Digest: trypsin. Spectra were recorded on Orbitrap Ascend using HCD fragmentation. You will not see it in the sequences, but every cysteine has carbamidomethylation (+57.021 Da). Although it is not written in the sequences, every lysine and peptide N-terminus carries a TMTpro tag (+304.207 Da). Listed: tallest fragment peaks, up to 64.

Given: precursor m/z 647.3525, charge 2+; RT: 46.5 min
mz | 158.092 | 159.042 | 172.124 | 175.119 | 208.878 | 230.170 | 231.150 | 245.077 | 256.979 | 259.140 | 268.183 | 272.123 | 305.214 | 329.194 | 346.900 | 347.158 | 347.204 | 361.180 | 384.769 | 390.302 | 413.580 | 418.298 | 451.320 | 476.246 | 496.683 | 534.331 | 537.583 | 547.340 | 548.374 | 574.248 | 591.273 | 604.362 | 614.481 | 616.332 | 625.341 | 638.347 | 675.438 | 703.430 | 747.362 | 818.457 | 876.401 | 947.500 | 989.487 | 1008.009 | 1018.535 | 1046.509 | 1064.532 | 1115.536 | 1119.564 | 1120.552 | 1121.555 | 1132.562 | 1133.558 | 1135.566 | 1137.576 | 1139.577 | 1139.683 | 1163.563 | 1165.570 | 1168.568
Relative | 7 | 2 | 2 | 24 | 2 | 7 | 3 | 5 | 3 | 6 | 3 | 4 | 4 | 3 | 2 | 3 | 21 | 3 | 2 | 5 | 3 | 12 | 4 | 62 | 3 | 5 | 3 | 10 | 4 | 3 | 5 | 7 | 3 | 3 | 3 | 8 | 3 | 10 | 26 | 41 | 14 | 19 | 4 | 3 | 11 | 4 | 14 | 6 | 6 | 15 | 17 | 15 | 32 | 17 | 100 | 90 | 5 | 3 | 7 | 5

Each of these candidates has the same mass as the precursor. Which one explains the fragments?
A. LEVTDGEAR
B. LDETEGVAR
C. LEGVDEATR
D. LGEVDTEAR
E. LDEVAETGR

LEGVDEATR, candidate C. The matched b and y ions number 6 for A, 4 for B, 13 for C, 9 for D and 4 for E.

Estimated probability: 99%
Explained peaks:
175.119,y1
347.204,y3
476.246,y4
591.273,y5
747.362,y7
876.401,y8
418.298,b1
547.340,b2
604.362,b3
703.430,b4
818.457,b5
947.500,b6
1018.535,b7
158.092,y1-NH3
259.140,y2-NH3
329.194,y3-H2O
574.248,y5-NH3
390.302,a1
675.438,a4
638.347,parent-H2O 2+
245.077,internal-DE
272.123,internal-GVD
305.214,cleaved tag